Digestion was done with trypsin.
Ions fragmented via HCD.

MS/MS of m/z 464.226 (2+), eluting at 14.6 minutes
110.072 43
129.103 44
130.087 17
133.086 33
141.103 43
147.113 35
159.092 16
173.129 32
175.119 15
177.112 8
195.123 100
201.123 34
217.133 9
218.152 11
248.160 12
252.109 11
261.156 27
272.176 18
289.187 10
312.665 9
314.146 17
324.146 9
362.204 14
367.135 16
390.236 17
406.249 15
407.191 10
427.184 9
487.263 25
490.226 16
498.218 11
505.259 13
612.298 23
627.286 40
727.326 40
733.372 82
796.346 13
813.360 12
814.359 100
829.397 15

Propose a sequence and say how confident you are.
ISDSYNTK [secure]

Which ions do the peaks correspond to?
814.36 is y7; 129.10 is y1-18; 727.33 is y6; 147.11 is y1; 201.12 is b2; 173.13 is a2; 612.30 is y5; 130.09 is y1-17; 362.20 is y3; 796.35 is y7-18; 248.16 is y2

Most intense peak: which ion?
Assignment for m/z 814.359: y7, i.e. the last 7 residues (SDSYNTK), charge 1+.

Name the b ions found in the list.
b2.

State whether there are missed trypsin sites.
Count: 0.